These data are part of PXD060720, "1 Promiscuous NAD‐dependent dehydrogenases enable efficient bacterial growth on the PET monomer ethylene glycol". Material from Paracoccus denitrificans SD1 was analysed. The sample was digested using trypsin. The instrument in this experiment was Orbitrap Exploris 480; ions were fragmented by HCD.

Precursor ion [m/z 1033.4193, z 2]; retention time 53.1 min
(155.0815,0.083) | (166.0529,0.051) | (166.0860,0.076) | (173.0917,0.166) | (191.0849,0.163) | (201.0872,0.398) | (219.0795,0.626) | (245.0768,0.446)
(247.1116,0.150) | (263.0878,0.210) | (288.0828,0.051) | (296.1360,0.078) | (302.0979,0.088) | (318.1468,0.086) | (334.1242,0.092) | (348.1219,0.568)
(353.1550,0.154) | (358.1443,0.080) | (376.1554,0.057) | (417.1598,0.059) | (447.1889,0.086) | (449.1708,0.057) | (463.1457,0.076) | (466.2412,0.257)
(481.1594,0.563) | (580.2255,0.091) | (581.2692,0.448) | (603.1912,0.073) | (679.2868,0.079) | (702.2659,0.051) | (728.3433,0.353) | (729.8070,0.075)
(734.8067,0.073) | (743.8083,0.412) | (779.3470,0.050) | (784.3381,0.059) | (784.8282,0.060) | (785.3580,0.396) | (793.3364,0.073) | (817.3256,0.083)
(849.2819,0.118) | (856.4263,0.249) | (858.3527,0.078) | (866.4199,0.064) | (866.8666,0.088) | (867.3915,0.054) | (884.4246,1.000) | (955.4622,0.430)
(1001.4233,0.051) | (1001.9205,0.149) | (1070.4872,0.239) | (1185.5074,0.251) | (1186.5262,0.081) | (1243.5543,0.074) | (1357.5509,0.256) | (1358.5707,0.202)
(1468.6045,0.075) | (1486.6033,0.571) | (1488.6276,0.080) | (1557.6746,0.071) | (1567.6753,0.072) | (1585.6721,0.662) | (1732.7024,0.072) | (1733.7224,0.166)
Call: ASHGLDFGVADDGDEVM(+15.99)AED, confident
PTMs: oxidation on M17
Elemental formula: C84H124N22O37S
Monoisotopic mass: 2064.8218 Da
Precursor mass error: +1.1 ppm
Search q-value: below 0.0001
Protein match: Protein RecA (recA, P95469)
Position in protein: 337-356
Measured neutral mass: 2064.824 Da
Annotated peaks: 884.4246 b9; 1585.6721 b16; 219.0795 int. M(+15.99)A; 1486.6033 b15; 348.1219 int. M(+15.99)AE; 481.1594 y4; 581.2692 b6; 245.0768 y2-18; 955.4622 b10; 743.8083 b15(2+); 201.0872 int. AE; 785.3580 b8; 728.3433 b7; 466.2412 b5; 1357.5509 b14; 1185.5074 b12; 856.4263 a9; 1070.4872 b11; 263.0878 y2; 173.0917 int. AE-28; 191.0849 int. M(+15.99)A-28; 353.1550 b4; 247.1116 int. VM(+15.99); 334.1242 y3; 580.2255 y5; 302.0979 int. ADD; 866.8666 b17(2+); 447.1889 int. EVM(+15.99)A; 318.1468 int. VM(+15.99)A; 817.3256 y8-64; 358.1443 int. EVM(+15.99)-18; 679.2868 b14(2+); 296.1360 b3; 463.1457 y4-18; 1468.6045 b15-18; 734.8067 b15-18(2+); 793.3364 b16(2+); 1567.6753 b16-18; 1732.7024 b17; 1557.6746 a16; 866.4199 b9-18; 784.3381 b16-18(2+); 417.1598 y4-64; 376.1554 int. EVM(+15.99); 288.0828 int. DDG; 1001.4233 precursor-64(2+)